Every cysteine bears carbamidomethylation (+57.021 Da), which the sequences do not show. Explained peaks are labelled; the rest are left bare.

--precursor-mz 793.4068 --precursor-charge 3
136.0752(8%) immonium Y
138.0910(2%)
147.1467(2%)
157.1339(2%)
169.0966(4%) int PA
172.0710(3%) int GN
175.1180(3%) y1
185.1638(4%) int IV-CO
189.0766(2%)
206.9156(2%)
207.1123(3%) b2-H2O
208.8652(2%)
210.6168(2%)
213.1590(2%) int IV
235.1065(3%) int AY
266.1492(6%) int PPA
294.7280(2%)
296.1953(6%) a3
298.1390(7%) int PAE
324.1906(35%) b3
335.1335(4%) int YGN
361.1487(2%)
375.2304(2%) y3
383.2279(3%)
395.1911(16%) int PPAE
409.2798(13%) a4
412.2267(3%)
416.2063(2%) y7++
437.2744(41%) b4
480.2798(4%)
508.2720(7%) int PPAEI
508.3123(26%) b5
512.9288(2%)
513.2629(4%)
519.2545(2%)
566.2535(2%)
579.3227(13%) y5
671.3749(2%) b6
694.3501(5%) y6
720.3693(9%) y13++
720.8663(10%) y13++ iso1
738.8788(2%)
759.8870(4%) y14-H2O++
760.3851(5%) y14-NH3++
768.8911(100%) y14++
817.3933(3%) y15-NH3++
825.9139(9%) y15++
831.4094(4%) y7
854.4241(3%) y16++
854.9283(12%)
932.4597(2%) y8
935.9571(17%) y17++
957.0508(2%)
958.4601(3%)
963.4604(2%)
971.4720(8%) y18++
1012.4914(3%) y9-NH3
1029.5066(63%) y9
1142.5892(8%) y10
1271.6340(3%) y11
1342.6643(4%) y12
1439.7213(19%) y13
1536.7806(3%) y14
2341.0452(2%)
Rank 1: [Gln->pyro-Glu]-QIVLAYGNPPAEIPTHDFGSLR
Probability: 99%
Modified residues: cyclisation to pyroglutamate on the N-terminus
Chemical formula: C109H164N28O32
Precursor mass error: -3.4 ppm
Share of listed intensity explained: 89%
Backbone bonds with an ion: 17 of 21
Protein: Uncharacterized protein (NVIE_013950, A0A060HK17)
Location: 169-190
Observed mass: 2377.199 Da
Order not shown by the fragments: Q1-V3, F18-G19, S20-L21

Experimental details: The sample analysed here came from Nitrososphaera viennensis EN76. Peptides were produced with trypsin as the protease. Precursors were fragmented using HCD; instrument: Q Exactive HF.